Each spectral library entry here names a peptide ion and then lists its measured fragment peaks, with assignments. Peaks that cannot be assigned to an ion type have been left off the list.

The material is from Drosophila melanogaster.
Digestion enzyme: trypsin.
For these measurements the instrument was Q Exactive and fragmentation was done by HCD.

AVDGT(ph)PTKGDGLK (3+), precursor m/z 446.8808
mz 129.1022 | ab 23.57 | id y1-H2O
mz 130.0863 | ab 18.81 | id y1-NH3
mz 143.1178 | ab 100.00 | id a2
mz 147.1126 | ab 30.74 | id y1
mz 153.1022 | ab 2.32 | id b2-H2O
mz 171.1126 | ab 19.27 | id b2
mz 173.0555 | ab 2.83 | id internal DG
mz 181.0969 | ab 2.57 | id internal PT-H2O
mz 199.1075 | ab 3.20 | id internal PT
mz 215.1019 | ab 2.47 | id internal VD
mz 317.2182 | ab 19.68 | id y3
mz 327.2003 | ab 3.23 | id internal PTK
mz 343.1628 | ab 1.93 | id b4
mz 354.0692 | ab 6.74 | id internal DGT(ph)
mz 399.2274 | ab 2.41 | id y8-H2O^2+
mz 408.2343 | ab 15.04 | id y8^2+
mz 449.7530 | ab 31.37 | id y9-H3PO4^2+
mz 471.2599 | ab 3.63 | id y5-H2O
mz 478.2641 | ab 19.45 | id y10-H3PO4^2+
mz 489.2653 | ab 11.69 | id y5
mz 499.2486 | ab 3.49 | id internal PTKGD
mz 535.7774 | ab 14.66 | id y11-H3PO4^2+
mz 575.7606 | ab 3.21 | id y11-H2O^2+
mz 584.7659 | ab 7.39 | id y11^2+
mz 617.3614 | ab 7.76 | id y6
mz 718.4075 | ab 7.10 | id y7
mz 752.3936 | ab 3.87 | id b8-H3PO4
mz 797.4540 | ab 3.27 | id y8-H2O
mz 809.4146 | ab 2.15 | id b9-H3PO4
mz 815.4612 | ab 20.08 | id y8
ID confidence: 99%